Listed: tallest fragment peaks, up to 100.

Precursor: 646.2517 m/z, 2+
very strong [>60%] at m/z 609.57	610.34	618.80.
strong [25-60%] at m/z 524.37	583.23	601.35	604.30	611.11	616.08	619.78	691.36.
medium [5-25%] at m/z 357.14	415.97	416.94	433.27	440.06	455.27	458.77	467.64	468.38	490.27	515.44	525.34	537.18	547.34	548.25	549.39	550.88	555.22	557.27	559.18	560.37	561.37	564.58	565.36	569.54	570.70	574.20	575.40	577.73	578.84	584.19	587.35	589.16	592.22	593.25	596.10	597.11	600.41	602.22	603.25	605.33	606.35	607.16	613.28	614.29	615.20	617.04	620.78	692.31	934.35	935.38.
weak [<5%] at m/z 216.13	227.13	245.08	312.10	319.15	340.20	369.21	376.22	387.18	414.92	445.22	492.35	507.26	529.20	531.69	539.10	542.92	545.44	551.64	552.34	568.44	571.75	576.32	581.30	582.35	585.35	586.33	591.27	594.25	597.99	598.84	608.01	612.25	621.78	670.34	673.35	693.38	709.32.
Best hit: EDIY[+79.9663]SGGGGGGSR (99%)
Modified residues: phosphorylation on Y4; Mass error: +0.8 ppm; Intensity explained: 31%; Bonds covered: 9 of 12; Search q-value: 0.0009; Taxon: Homo sapiens
Fragment matches: y9 691.36; y8 604.30; y11 2+ 524.37; b4-H2O 583.23; b4 601.35; y10 934.35; y9 13C 692.31; y8 13C 605.33; y6 490.27; y7 547.34; b4-H2O 13C 584.19; y10 2+ 467.64; y10 13C 935.38; y5 433.27; y7 13C 548.25; y4 376.22; y8-H2O 586.33; y3 319.15; y9-H2O 673.35; b3-H2O 340.20; b2 245.08; b2-H2O 227.13; b5-H2O 670.34

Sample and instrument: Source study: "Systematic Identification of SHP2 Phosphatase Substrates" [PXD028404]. The sample under study is from Homo sapiens. EGF-stimulated HEK293 cells; tryptic digestion; phosphopeptides enriched by PolyMAC after immunoprecipitation, or by PT66 pY antibody plus PolyMAC for global analysis; LC-MS/MS on LTQ Orbitrap Velos; Proteome Discoverer 2.2. Sample conditions: strain: HEK293 SHP2 knockout; material: cells; genotype: SHP2 C459S/D425A substrate-trapping mutant; treatment: EGF; extract: global, PT66 phosphotyrosine antibody and PolyMAC enrichment. Proteins were digested with trypsin. MS instrument: LTQ Orbitrap Velos | fragmentation: CID. Low-resolution MS/MS; allow 0.5 m/z on fragment masses.